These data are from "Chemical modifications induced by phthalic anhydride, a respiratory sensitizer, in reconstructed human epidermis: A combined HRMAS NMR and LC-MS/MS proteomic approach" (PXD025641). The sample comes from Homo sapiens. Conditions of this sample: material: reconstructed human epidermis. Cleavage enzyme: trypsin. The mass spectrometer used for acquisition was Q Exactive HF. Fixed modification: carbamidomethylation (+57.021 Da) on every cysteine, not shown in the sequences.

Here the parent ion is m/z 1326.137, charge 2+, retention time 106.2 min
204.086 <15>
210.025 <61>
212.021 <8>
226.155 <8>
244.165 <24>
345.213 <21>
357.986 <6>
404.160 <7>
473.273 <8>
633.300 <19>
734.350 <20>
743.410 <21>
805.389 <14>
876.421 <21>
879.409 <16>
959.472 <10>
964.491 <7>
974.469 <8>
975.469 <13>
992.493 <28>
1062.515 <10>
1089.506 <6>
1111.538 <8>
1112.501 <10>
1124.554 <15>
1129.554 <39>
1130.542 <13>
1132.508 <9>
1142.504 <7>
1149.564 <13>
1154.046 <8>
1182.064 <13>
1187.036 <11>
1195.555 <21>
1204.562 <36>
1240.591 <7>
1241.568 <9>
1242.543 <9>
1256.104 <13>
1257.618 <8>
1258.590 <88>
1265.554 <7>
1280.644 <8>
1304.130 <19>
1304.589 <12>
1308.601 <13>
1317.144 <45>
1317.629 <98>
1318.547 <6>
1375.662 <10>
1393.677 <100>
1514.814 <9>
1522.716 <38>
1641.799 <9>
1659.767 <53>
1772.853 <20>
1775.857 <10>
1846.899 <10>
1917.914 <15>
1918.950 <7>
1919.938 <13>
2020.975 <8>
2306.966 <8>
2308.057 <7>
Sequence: CKDLNTFLHEPFSSVAATCQTPK 99%
Mods: only the fixed ones | Calculated mass: 2650.2520 Da | Share of listed intensity explained: 77% | Cleavages seen: 17 of 22 | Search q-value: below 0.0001 | From protein: Ribonuclease 7 (RNASE7, Q9H1E1) | Taxon: Homo sapiens | Observed mass: 2650.259 Da | Residues the ladder does not order: C1-K2, L4-N5, P11-F12, S14-V15, P22-K23
Peaks accounted for:
204.086 <15> "n/a"
210.025 <61> "n/a"
212.021 <8> "n/a"
226.155 <8> "y(2)-H2O"
244.165 <24> "y(2)"
345.213 <21> "y(3)"
357.986 <6> "n/a"
404.160 <7> "b(3)"
473.273 <8> "y(4)"
633.300 <19> "y(5)"
734.350 <20> "y(6)"
743.410 <21> "n/a"
805.389 <14> "y(7)"
876.421 <21> "y(8)"
879.409 <16> "b(7)"
959.472 <10> "b(17)++"
964.491 <7> "a(8)"
974.469 <8> "b(8)-H2O"
975.469 <13> "b(8)-NH3"
992.493 <28> "b(8)"
1062.515 <10> "y(10)"
1089.506 <6> "n/a"
1111.538 <8> "b(9)-H2O"
1112.501 <10> "b(9)-NH3"
1124.554 <15> "y(20)++"
1129.554 <39> "b(9)"
1130.542 <13> "n/a"
1132.508 <9> "y(11)-NH3"
1142.504 <7> "n/a"
1149.564 <13> "y(11)"
1154.046 <8> "b(20)++"
1182.064 <13> "y(21)++"
1187.036 <11> "n/a"
1195.555 <21> "b(21)-H2O++"
1204.562 <36> "b(21)++"
1240.591 <7> "b(10)-H2O"
1241.568 <9> "b(10)-NH3"
1242.543 <9> "n/a"
1256.104 <13> "n/a"
1257.618 <8> "n/a"
1258.590 <88> "b(10)"
1265.554 <7> "n/a"
1280.644 <8> "n/a"
1304.130 <19> "n/a"
1304.589 <12> "n/a"
1308.601 <13> "n/a"
1317.144 <45> "prec-H2O++"
1317.629 <98> "prec-NH3++"
1318.547 <6> "n/a"
1375.662 <10> "y(13)-H2O"
1393.677 <100> "y(13)"
1514.814 <9> "n/a"
1522.716 <38> "y(14)"
1641.799 <9> "y(15)-H2O"
1659.767 <53> "y(15)"
1772.853 <20> "y(16)"
1775.857 <10> "b(15)"
1846.899 <10> "b(16)"
1917.914 <15> "b(17)"
1918.950 <7> "n/a"
1919.938 <13> "y(17)"
2020.975 <8> "y(18)"
2306.966 <8> "n/a"
2308.057 <7> "n/a"